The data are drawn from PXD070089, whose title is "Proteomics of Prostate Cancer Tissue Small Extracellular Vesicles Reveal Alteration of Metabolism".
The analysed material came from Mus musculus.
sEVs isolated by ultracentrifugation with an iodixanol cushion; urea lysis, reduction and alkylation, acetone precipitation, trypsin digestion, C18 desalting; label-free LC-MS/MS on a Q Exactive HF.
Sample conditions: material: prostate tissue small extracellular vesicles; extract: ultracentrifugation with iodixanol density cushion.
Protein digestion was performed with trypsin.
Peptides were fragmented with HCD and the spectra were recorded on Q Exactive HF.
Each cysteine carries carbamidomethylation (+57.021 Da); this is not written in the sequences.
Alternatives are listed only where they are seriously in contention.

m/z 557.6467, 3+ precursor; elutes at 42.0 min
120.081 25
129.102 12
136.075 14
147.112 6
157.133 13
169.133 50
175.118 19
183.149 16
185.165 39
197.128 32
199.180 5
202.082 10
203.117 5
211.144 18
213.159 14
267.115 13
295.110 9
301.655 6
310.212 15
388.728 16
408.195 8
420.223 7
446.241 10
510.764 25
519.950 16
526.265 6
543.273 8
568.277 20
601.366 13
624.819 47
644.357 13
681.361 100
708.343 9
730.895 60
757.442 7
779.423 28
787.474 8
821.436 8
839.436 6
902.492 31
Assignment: LPVLLDEDRVQAFR
ID confidence: secure, 99%
Could also be: -
Modifications: none
Chemical formula: C75H123N21O22
Monoisotopic mass: 1669.9152 Da
Matched intensity: 72%
Bond coverage: 9 of 13
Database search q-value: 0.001
Protein match: Mucin-2 (Fcgbpl1, E9PVG8)
Location: 920-933
Taxon: Mus musculus
Measured neutral mass: 1669.918 Da
Fragment annotation: Imm-F 120.08, internal-PV-CO 169.13, y(1) 175.12, a(2) 183.15, internal-VL-CO 185.17, internal-PV 197.13, b(2) 211.14, internal-VL 213.16, b(3) 310.21, y(6)^2+ 388.73, y(7)^2+ 446.24, y(8)^2+ 510.76, y(13)^3+ 519.95, y(9)^2+ 568.28, y(10)^2+ 624.82, y(11)^2+ 681.36, y(12)^2+ 730.90, y(13)^2+ 779.42